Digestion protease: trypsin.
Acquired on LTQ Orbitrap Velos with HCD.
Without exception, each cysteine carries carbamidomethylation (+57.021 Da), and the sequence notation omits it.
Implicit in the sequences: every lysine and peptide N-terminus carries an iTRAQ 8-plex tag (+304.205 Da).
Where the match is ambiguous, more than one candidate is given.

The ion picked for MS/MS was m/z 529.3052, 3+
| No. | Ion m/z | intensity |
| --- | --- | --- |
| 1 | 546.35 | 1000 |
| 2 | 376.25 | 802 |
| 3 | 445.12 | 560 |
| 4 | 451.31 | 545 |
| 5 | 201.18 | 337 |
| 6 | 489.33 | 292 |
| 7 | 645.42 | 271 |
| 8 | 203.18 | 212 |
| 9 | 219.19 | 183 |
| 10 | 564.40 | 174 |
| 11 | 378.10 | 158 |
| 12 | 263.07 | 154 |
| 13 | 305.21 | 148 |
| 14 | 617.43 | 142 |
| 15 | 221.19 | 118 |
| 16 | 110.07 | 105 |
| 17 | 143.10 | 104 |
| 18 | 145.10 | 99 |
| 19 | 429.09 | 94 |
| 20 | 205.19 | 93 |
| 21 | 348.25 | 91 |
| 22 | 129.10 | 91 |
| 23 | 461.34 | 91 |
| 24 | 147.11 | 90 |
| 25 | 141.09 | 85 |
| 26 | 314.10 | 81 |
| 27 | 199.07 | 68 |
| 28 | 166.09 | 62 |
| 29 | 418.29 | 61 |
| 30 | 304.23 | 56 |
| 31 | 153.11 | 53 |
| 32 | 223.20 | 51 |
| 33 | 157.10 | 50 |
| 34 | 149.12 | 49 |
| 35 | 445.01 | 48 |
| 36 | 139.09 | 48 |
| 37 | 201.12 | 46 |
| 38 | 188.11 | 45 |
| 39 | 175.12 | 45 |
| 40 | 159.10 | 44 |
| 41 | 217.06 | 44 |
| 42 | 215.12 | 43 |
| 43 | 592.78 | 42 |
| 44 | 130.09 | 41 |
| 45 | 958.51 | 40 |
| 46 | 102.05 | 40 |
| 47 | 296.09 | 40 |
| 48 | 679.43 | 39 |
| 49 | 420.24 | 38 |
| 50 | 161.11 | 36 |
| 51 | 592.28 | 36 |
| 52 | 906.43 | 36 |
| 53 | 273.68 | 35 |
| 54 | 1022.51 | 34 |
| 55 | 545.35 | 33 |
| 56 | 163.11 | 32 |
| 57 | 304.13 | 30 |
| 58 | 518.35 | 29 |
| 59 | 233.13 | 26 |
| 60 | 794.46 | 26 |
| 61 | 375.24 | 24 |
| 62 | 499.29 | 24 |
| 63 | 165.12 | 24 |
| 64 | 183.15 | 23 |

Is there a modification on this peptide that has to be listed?
Yes, oxidation on M5.

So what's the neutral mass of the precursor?
The value is 1584.894 Da, the product of (m/z − 1.00728) and 3.

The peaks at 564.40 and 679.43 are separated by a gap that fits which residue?
Spacing 115.03 -> aspartate (D), residue mass 115.03.

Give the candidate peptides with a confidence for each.
#1 ALGVM[Oxidation]DDLK (prob. 99%)

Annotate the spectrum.
129.10: int GV-CO, 157.10: int GV, 263.07: int M[Oxidation]D, 304.13: int GVM[Oxidation], 305.21: tag ion, 348.25: a1, 376.25: b1, 378.10: int M[Oxidation]DD, 451.31: y1, 461.34: a2, 489.33: b2, 518.35: a3, 546.35: b3, 564.40: y2, 617.43: a4, 645.42: b4, 679.43: y3, 958.51: b7-CH4SO, 1022.51: b7